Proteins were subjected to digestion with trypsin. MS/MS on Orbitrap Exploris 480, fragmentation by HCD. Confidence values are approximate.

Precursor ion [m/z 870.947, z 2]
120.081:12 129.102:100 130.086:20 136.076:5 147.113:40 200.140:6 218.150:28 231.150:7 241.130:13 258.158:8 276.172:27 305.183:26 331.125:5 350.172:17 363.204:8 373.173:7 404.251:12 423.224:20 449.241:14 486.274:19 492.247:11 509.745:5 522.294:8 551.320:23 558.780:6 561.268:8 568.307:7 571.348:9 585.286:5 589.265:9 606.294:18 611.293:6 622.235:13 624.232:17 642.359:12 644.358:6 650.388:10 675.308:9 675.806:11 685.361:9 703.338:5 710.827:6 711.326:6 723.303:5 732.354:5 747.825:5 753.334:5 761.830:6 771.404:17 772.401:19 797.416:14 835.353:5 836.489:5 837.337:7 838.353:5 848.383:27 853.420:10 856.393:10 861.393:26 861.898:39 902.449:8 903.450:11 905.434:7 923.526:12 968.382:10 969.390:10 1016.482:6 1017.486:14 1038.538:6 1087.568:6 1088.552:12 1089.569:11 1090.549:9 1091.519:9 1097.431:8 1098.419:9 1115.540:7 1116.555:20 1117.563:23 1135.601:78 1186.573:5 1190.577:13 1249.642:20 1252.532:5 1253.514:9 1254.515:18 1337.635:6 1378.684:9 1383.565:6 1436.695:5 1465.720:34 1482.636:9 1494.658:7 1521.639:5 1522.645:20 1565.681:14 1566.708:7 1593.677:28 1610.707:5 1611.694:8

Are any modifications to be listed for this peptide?
Negative.

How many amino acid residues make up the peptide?
It contains 16 residues.

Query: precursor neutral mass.
Computed: 1739.879 Da. Method: (m/z − 1.00728) × 2.

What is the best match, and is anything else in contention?
FKSENPDSSVVFVSAK (99%)

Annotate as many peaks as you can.
147.113 (y1); 218.150 (y2); 305.183 (y3); 404.251 (y4); 551.320 (y5); 650.388 (y6); 836.489 (y8); 923.526 (y9); 1038.538 (y10); 1135.601 (y11); 568.307 (y11(2+)); 1249.642 (y12); 1378.684 (y13); 1465.720 (y14); 797.416 (y15(2+)); 276.172 (b2); 363.204 (b3); 492.247 (b4); 606.294 (b5); 703.338 (b6); 1190.577 (b11); 1337.635 (b12); 1436.695 (b13); 129.102 (y1-H2O); 130.086 (y1-NH3); 200.140 (y2-H2O); 258.158 (b2-H2O); 589.265 (b5-NH3); 331.125 (internal SEN); 585.286 (internal PDSSVV); 120.081 (immonium F)

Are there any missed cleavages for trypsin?
The enzyme failed to cut after K2, giving a count of 1.

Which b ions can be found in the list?
b2, b3, b4, b5, b6, b11, b12 and b13.

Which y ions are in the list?
y1, y2, y3, y4, y5, y6, y8, y9, y10, y11, y12, y13, y14 and y15.